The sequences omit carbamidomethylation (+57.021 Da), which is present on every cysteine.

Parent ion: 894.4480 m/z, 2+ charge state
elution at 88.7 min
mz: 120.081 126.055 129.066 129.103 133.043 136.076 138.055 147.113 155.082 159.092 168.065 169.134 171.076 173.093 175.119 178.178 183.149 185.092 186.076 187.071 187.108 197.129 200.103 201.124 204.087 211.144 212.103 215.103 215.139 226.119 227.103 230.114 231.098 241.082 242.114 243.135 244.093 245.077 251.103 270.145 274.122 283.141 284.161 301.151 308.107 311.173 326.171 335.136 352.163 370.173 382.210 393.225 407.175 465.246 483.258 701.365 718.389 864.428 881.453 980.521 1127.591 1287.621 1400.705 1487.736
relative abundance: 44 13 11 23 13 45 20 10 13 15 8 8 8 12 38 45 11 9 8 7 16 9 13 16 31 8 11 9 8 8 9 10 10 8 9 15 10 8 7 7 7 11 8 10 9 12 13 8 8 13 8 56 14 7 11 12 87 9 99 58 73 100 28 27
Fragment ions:
immonium F: 120.081
b(2): 129.066
immonium C(cam): 133.043
immonium Y: 136.076
internal-AT-H2O: 155.082
internal-AT: 173.093
y(1): 175.119
internal-PL-CO: 183.149
b(3): 200.103
internal-SL: 201.124
internal-PL: 211.144
internal-GAT-H2O: 212.103
internal-GAT: 230.114
internal-LC: 274.122
b(4)-H2O: 283.141
b(4): 301.151
internal-CF: 308.107
internal-PLD: 326.171
b(5)-H2O: 370.173
y(3): 393.225
internal-CFV: 407.175
b(6)-H2O: 483.258
y(6)-NH3: 701.365
y(6): 718.389
y(7)-NH3: 864.428
y(7): 881.453
y(8): 980.521
y(9): 1127.591
y(10): 1287.621
y(11): 1400.705
y(12): 1487.736
Top hit: AGATSLCFVYPLDFAR - 0.99
Modified residues: only the fixed ones | Formula: C82H122N20O23S | Explained intensity: 69% | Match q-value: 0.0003 | Measured neutral mass: 1786.881 Da | Specificity: one end was not made by the enzyme

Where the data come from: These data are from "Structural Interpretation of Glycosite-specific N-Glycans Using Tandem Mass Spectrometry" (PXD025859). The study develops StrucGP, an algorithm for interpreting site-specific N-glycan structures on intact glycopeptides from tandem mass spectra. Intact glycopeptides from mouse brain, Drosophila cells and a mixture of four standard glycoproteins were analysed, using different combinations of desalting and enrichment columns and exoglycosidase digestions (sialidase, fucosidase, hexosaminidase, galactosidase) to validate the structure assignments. Recorded for this sample: organism: Mus musculus; material: brain; treatment: sialidase. Enzymatic digestion was performed using trypsin. Run on Orbitrap Fusion Lumos, fragmented with HCD.